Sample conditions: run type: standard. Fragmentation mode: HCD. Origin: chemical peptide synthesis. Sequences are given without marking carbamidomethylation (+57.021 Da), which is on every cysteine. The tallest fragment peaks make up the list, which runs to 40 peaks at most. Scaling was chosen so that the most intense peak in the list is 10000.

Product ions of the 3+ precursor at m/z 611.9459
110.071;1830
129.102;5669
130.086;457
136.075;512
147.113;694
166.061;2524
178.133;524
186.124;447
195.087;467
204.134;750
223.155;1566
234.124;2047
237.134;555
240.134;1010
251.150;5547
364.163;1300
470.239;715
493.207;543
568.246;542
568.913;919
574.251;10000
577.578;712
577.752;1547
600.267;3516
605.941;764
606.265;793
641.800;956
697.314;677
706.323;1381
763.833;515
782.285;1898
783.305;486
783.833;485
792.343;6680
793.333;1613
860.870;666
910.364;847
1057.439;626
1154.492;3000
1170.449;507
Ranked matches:
#1 LHGDEKPFKCEECGK, 99%
Mods: only the fixed ones
Monoisotopic mass: 1832.8186 Da
Mass error: -1.5 ppm
Matched intensity: 76%
Bonds covered: 13 of 14
Order not fixed by the main ion series: C10-E11
Assignments:
m/z 147.113: y1
m/z 204.134: y2
m/z 364.163: y3
m/z 493.207: y4
m/z 782.285: y6
m/z 910.364: y7
m/z 1057.439: y8
m/z 1154.492: y9
m/z 577.752: y9++
m/z 641.800: y10++
m/z 706.323: y11++
m/z 763.833: y12++
m/z 792.343: y13++
m/z 860.870: y14++
m/z 574.251: y14+++
m/z 251.150: b2
m/z 129.102: y1-H2O
m/z 130.086: y1-NH3
m/z 186.124: y2-H2O
m/z 697.314: y11-H2O++
m/z 783.833: y13-NH3++
m/z 223.155: a2
m/z 605.941: parent-H2O+++
m/z 606.265: parent-NH3+++
m/z 195.087: int HG
m/z 110.071: immonium H